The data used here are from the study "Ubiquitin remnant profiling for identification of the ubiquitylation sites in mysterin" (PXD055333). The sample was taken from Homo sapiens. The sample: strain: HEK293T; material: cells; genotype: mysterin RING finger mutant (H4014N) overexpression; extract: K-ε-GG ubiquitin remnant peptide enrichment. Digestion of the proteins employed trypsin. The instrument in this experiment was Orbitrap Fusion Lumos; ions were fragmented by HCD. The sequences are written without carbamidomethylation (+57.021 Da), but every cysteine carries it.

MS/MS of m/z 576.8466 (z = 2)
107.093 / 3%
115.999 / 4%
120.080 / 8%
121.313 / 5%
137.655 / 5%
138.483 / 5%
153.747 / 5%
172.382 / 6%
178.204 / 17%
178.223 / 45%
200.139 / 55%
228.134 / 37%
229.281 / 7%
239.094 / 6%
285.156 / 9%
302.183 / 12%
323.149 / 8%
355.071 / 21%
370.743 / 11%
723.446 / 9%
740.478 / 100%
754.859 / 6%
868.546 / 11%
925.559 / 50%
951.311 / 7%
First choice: NLGQPIK[+114.0429]IR
Conf.: 90%
Chemical formula: C50H89N17O14
Theoretical neutral mass: 1151.6775 Da
Mass error: +1.0 ppm
Matched intensity: 60%
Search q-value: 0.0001
Fragment matches: 740.478 y5+, 370.743 y5++, 925.559 y7+, 228.134 b2+, 285.156 b3+, 723.446 y5-NH3+, 200.139 a2+